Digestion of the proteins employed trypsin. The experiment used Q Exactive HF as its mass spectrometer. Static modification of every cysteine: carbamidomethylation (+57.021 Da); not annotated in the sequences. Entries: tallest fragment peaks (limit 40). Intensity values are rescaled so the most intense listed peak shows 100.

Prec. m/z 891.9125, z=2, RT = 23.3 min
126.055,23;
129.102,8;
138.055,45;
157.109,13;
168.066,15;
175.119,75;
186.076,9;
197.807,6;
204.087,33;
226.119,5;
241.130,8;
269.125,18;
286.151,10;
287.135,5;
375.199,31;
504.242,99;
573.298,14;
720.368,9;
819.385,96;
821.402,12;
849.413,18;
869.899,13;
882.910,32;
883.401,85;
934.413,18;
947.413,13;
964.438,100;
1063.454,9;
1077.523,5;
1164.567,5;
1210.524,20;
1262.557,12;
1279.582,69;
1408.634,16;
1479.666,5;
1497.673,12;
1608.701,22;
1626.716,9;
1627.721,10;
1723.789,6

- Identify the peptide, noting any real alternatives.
  1. RESTVFEDLSDEAER (confident, 99%)

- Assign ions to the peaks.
  157.109 [y1-H2O]; 175.119 [y1]; 269.125 [b2-NH3]; 286.151 [b2]; 287.135 [y2-NH3]; 375.199 [y3]; 504.242 [y4]; 573.298 [b5]; 720.368 [b6]; 819.385 [y7]; 849.413 [b7]; 882.910 [prec-H2O^2+]; 883.401 [prec-NH3^2+]; 934.413 [y8]; 947.413 [b8-NH3]; 964.438 [b8]; 1063.454 [y9]; 1077.523 [b9]; 1210.524 [y10]; 1262.557 [b11-NH3]; 1279.582 [b11]; 1408.634 [b12]; 1479.666 [b13]; 1497.673 [y13]; 1608.701 [b14]; 1626.716 [y14]; 1627.721 [y14 isotope]